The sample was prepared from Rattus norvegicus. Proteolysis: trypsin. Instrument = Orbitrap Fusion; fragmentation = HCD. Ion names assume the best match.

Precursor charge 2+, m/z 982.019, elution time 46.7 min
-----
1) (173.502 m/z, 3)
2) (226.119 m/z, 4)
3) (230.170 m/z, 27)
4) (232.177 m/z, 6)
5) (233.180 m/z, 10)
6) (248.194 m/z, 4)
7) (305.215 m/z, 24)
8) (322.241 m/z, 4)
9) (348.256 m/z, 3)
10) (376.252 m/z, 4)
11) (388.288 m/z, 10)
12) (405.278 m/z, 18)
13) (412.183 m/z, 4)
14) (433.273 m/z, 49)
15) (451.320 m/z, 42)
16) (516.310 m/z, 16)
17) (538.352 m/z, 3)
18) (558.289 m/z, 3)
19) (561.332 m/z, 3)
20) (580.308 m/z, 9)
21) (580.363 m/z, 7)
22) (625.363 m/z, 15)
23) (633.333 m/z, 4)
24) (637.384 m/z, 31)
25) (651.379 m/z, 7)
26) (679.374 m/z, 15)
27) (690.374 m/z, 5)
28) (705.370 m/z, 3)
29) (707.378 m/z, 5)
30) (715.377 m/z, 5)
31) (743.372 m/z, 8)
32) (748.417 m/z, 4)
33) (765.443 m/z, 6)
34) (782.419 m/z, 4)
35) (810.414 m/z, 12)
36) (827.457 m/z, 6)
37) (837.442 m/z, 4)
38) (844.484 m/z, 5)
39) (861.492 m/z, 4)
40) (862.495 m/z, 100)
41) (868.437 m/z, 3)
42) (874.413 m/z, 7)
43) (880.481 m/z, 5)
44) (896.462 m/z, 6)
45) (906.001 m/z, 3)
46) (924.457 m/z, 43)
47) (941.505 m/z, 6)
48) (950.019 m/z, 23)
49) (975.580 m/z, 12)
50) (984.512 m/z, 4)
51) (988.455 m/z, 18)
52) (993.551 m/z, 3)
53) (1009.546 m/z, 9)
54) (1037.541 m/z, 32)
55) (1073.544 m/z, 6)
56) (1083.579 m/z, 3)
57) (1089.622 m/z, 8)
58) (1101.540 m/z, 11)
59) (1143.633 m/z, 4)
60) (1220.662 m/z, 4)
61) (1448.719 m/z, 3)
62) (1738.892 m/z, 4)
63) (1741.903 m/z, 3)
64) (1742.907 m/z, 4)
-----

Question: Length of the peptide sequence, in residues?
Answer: 11 residues in total.

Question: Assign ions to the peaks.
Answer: y1 451.320 | y2 580.363 | y3 637.384 | y4 765.443 | y5 862.495 | y6 975.580 | y7 1089.622 | y8 1220.662 | b1 433.273 | b2 580.308 | b3 743.372 | b4 874.413 | b5 988.455 | b6 1101.540 | y4-17 748.417 | y5-18 844.484 | b2-64 516.310 | b3-64 679.374 | b4-64 810.414 | b5-64 924.457 | b6-64 1037.541 | b10-64 1448.719 | a1 405.278 | a3 715.377 | a6 1073.544 | precursor-64^2+ 950.019 | internal PQ 226.119 | internal PQGE 412.183 | cleaved tag 305.215

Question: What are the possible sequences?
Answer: [+304.2071]-QM[+15.9949]YMNLPQGEK[+304.2071] [0.99]